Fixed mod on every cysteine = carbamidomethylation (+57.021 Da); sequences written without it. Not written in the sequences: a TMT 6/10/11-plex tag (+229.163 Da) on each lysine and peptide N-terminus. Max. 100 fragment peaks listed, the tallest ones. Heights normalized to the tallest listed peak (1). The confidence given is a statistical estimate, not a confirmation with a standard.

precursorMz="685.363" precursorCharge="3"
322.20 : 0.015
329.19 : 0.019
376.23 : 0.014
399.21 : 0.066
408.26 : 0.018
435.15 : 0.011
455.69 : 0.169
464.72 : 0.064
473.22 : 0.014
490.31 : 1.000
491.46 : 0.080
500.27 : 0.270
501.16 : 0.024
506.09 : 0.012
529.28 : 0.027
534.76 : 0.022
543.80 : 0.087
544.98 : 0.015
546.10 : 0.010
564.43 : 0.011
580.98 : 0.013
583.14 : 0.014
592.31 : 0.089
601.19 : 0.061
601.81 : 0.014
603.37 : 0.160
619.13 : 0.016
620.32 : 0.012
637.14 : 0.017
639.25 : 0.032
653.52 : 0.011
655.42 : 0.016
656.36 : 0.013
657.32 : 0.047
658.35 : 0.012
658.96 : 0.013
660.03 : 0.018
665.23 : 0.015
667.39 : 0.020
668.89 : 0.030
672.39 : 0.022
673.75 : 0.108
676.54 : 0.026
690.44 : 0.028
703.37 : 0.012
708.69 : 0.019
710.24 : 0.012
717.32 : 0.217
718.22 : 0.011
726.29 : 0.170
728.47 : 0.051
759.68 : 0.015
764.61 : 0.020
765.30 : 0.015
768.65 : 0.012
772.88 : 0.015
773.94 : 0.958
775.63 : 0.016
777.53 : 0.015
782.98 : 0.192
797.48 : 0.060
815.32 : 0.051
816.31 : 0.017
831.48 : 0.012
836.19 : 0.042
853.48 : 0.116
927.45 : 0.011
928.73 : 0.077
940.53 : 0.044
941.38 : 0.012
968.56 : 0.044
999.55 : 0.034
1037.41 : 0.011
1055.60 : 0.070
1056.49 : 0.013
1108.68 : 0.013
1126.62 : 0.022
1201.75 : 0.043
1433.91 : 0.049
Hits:
#1 EGLQASLASDYSIPAFR, probability 99%
Modifications: only the fixed ones; Elemental formula: C89[13C]4H145N22[15N]O29; Monoisotopic mass: 2053.0683 Da; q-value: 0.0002; Source protein: Phospholipid-transporting ATPase (PAPYR_2665, A0ABQ8URX3); Location: 888-904; Organism: Paratrimastix pyriformis; Observed mass: 2053.067 Da
Labelled peaks: 490.31 (y4), 491.46 (y4 isotope), 500.27 (b8²⁺), 529.28 (b3), 534.76 (b9-H2O²⁺), 543.80 (b9²⁺), 592.31 (b10-H2O²⁺), 603.37 (y5), 657.32 (b4), 658.35 (b4 isotope), 672.39 (y6-H2O), 673.75 (b11-H2O²⁺), 690.44 (y6), 717.32 (b12-H2O²⁺), 726.29 (b12²⁺), 728.47 (b5), 773.94 (b13-H2O²⁺), 782.98 (b13²⁺), 797.48 (b6-H2O), 853.48 (y7), 928.73 (b7), 940.53 (b16²⁺), 968.56 (y8), 999.55 (b8), 1055.60 (y9), 1056.49 (y9 isotope), 1126.62 (y10), 1201.75 (b10)

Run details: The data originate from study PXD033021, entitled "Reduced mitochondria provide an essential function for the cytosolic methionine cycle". The sample derives from Paratrimastix pyriformis. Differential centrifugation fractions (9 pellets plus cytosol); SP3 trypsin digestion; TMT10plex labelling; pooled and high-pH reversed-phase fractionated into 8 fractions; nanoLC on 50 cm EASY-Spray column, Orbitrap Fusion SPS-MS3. The sample: material: cells; tmt channels: differential centrifugation subcellular fractions (LOPIT). Enzyme: trypsin. Tandem mass spectra were obtained on Orbitrap Fusion by means of CID fragmentation. MS2 resolution: low (0.5 m/z tolerance).